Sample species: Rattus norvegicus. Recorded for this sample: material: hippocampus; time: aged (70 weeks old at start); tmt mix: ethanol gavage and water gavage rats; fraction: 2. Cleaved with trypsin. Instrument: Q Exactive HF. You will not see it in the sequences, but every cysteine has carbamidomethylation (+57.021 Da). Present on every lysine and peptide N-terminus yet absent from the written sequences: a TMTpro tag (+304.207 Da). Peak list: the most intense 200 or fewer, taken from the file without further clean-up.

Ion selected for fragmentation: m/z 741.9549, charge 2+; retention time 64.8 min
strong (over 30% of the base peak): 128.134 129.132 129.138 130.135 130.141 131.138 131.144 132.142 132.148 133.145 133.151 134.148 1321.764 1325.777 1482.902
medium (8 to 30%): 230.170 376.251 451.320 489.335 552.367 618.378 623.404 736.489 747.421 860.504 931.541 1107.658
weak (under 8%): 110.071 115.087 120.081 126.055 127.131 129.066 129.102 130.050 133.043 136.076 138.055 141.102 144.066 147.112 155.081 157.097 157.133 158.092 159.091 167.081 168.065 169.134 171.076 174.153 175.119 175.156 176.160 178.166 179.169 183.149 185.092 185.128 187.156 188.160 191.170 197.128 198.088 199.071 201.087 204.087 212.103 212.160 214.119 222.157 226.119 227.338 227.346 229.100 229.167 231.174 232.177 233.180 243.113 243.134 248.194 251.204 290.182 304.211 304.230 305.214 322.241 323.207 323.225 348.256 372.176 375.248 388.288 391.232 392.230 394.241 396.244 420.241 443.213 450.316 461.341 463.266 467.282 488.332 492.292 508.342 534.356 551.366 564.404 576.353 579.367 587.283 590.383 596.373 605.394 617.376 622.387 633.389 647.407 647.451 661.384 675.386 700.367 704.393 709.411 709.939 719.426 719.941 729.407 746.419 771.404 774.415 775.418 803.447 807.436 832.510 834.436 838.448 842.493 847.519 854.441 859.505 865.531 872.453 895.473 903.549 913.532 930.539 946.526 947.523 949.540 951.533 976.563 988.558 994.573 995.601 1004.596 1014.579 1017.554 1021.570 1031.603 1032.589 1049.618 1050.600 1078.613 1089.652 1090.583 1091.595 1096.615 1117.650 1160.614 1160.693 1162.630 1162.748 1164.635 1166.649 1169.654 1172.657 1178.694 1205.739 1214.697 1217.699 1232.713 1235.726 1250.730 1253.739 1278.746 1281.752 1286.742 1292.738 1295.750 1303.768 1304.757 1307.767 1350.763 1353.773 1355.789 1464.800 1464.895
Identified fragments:
- 451.32: y1
- 552.37: y2
- 623.40: y3
- 736.49: y4
- 865.53: y5
- 994.57: y6
- 1107.66: y7
- 376.25: b1
- 489.34: b2
- 618.38: b3
- 747.42: b4
- 860.50: b5
- 931.54: b6
- 1032.59: b7
- 534.36: y2-18
- 605.39: y3-18
- 847.52: y5-18
- 976.56: y6-18
- 1089.65: y7-18
- 729.41: b4-18
- 842.49: b5-18
- 913.53: b6-18
- 1014.58: b7-18
- 348.26: a1
- 461.34: a2
- 590.38: a3
- 719.43: a4
- 832.51: a5
- 903.55: a6
- 1004.60: a7
- 1482.90: p
- 372.18: int. LEE
- 443.21: int. EELA
- 305.21: intact tag
- 127.13: reporter
- 128.13: reporter
- 129.13: reporter
- 129.14: reporter
- 130.14: reporter
- 130.14: reporter
- 131.14: reporter
- 131.14: reporter
- 132.14: reporter
- 132.15: reporter
- 133.15: reporter
- 133.15: reporter
- 134.15: reporter
Matches:
  ALEELATK	0.99
PTMs: only the fixed ones | Monoisotopic mass: 1481.8950 Da | Matched intensity: 78% | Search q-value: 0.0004 | Source protein: Tubulin polymerization-promoting protein family member 3 (Tppp3, Q5PPN5) | Position in protein: 78-85 | Neutral mass: 1481.895 Da | Residues whose order the peaks leave open: none